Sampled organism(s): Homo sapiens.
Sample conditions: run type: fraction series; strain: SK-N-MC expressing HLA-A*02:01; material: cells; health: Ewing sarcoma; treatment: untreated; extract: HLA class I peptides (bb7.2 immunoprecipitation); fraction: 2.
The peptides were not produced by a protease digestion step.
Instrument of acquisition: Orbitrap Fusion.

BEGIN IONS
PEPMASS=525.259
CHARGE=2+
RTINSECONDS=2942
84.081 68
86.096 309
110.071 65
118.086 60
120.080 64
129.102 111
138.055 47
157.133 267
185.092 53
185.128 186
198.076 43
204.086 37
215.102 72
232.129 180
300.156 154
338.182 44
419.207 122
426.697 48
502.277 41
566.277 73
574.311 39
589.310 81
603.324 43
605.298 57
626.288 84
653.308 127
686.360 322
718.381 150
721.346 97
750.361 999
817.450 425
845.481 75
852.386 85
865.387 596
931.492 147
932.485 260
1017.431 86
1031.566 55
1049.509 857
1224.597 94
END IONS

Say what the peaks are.
419.21 → y(3)
566.28 → y(4)
653.31 → y(5)
750.36 → y(6)
865.39 → y(7)
185.13 → b(2)
300.16 → b(3)
502.28 → y(4)-CH4SO
589.31 → y(5)-CH4SO
686.36 → y(6)-CH4SO
157.13 → a(2)
1049.51 → precursor
185.09 → int(PS)
86.10 → imm(L/I)
120.08 → imm(F)

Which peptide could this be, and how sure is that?
ALDPSFPRM(ox)
Confidence: 99%
Apparently also in the isolation window: KVTEM(ox)LVNV, charge 2, m/z 524.79; its peaks: y(1) 118.09, y(2) 232.13, b(5) 605.30, b(6) 718.38, b(7) 817.45, b(8) 931.49